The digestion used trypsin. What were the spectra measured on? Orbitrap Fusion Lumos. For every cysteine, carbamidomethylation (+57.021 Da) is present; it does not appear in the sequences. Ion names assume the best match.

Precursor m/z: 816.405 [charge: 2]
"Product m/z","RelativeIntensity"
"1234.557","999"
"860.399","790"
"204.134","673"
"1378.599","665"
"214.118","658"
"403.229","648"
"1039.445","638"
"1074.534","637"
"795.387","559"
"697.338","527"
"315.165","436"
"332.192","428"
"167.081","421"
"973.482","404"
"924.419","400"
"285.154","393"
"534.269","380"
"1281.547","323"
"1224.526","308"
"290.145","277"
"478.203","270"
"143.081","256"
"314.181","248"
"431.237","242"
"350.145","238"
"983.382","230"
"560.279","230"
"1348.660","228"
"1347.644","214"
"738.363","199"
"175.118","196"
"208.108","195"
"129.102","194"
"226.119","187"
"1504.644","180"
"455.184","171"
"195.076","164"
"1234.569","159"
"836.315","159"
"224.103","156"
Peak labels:
* 143.081 = b2
* 175.118 = y1
* 214.118 = b3
* 285.154 = b4
* 431.237 = y4
* 560.279 = y5
* 697.338 = y6
* 860.399 = y7
* 973.482 = y8
* 1074.534 = y9
* 1234.569 = y10
* 1347.644 = y11
Top hit: AAAALCTLYHEAGQR, very high, 99%
PTMs: only the fixed ones
Monoisotopic mass: 1630.7886 Da
Bond coverage: 11 of 14
Order not shown by the fragments: A12-Q14